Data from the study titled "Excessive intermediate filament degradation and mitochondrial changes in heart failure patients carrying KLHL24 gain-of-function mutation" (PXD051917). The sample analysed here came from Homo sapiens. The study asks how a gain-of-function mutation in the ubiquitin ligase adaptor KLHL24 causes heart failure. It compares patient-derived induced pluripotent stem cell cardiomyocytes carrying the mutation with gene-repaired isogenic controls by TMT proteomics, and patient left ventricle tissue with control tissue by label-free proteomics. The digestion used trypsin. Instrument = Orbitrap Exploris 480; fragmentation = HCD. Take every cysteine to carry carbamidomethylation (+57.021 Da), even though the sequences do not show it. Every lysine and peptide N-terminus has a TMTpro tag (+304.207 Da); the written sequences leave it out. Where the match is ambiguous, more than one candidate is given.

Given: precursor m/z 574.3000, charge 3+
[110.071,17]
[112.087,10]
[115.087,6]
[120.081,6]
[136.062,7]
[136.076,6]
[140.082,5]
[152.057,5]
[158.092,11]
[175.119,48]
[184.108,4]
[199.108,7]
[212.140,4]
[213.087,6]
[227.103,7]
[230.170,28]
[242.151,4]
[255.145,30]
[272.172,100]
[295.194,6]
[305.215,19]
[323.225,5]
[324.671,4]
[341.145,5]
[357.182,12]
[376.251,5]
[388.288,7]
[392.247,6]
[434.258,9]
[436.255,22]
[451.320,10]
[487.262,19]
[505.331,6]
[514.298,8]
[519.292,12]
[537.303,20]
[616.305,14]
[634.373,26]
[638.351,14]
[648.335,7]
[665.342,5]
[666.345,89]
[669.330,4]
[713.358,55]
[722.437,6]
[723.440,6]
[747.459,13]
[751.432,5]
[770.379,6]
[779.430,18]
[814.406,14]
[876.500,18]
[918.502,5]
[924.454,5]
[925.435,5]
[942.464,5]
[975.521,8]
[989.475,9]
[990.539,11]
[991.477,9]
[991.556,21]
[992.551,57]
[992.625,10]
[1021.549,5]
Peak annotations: y1 175.119; y2 272.172; y4 487.262; y5 616.305; y6 713.358; y6 2+ 357.182; y7 814.406; y8 942.464; b1 436.255; b2 537.303; b3 666.345; b4 779.430; y1-NH3 158.092; y2-NH3 255.145; y8-H2O 924.454; y8-NH3 925.435; b2-H2O 519.292; b3-H2O 648.335; a3 638.351; a4 751.432; TP internal 199.108; PE internal 227.103; IQ internal 242.151; PEN internal 341.145; imm(R-NH3) 112.087; intact tag 305.215
Possible sequences:
  MTEIQTPENTPR (confident, 99%)
Modifications: only the fixed ones; Molecular formula: C66[13C]7H122N18[15N]2O25S; Mass error: -0.3 ppm; Intensity explained: 60%; From protein: Structural maintenance of chromosomes protein 4 (SMC4, Q9NTJ3); Residues: 681-692; Species: Homo sapiens; Residues the ladder does not order: N9-T10